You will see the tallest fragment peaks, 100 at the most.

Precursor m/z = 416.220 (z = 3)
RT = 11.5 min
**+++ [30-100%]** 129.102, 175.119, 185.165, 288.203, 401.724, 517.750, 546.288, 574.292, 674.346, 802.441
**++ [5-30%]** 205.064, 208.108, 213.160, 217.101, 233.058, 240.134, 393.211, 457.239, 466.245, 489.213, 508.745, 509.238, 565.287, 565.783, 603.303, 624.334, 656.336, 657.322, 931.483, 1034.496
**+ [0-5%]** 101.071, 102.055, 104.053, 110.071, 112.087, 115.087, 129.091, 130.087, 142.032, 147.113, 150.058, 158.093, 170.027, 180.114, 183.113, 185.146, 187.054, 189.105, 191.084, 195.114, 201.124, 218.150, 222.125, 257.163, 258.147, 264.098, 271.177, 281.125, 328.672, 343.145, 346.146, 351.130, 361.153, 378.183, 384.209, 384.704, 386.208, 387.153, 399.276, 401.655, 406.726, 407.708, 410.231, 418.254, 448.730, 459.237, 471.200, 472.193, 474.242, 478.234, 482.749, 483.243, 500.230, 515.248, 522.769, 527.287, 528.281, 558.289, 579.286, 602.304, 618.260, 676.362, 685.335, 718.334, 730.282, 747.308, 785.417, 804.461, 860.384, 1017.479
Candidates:
1. VICEKQEELR (possible)
2. VLCEKQEELR (possible)
Neutral mass: 1245.638 Da
Matched peaks for the first candidate: 101.071: immonium Q; 102.055: immonium E; 112.087: immonium R-NH3; 158.093: y1-NH3; 175.119: y1; 185.165: a2; 189.105: int(IC-CO); 205.064: int(CE-CO); 213.160: b2; 217.101: int(IC); 233.058: int(CE); 240.134: int(EK-H2O); 257.163: int(KQ); 258.147: int(EK); 271.177: y2-NH3; 288.203: y2; 328.672: y5-H2O++; 343.145: int(CEK-H2O); 361.153: int(CEK); 387.153: int(QEE); 393.211: y6-NH3++; 401.724: y6++; 457.239: y7-H2O++; 466.245: y7++; 489.213: int(CEKQ); 508.745: y8-H2O++; 509.238: y8-NH3++; 515.248: int(EKQE); 517.750: y8++; 528.281: y4-H2O; 546.288: y4; 565.287: y9-H2O++; 565.783: y9-NH3++; 574.292: y9++; 656.336: y5-H2O; 657.322: y5-NH3; 674.346: y5; 785.417: y6-NH3; 802.441: y6; 931.483: y7; 1034.496: y8

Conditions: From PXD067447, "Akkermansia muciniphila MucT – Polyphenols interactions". The specimen is from Akkermansia muciniphila ATCC BAA-835. Sample conditions: strain: MucT (ATCC BAA-835); material: cells; medium: basal medium; treatment: vehicle control; time: 21 h. Cleavage enzyme: trypsin. The mass spectrometer used was Orbitrap Exploris 480, with HCD as the fragmentation method.